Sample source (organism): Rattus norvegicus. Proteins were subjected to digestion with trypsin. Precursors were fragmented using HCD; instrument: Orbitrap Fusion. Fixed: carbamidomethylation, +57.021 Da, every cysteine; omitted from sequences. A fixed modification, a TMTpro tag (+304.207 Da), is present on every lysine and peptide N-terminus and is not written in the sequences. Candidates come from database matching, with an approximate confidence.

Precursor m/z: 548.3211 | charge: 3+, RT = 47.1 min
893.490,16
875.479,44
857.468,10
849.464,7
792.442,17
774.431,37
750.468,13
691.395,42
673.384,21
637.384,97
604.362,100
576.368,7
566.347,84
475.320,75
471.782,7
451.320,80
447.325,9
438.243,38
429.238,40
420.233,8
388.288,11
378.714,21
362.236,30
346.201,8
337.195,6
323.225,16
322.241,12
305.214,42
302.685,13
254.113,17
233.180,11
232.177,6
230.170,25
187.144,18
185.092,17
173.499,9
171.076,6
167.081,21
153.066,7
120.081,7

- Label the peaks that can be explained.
  451.320 (y1); 566.347 (y2); 637.384 (y3); 750.468 (y4); 362.236 (b1); 475.320 (b2); 604.362 (b3); 691.395 (b4); 792.442 (b5); 893.490 (b6); 673.384 (b4-H2O); 774.431 (b5-H2O); 875.479 (b6-H2O); 447.325 (a2); 576.368 (a3); 305.214 (cleaved tag)

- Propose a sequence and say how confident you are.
  GLESTTLADK 0.99

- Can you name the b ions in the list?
  b1, b2, b3, b4, b5 and b6.

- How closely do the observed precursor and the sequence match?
  A theoretical m/z of 548.3218 puts the error at -1.2 ppm.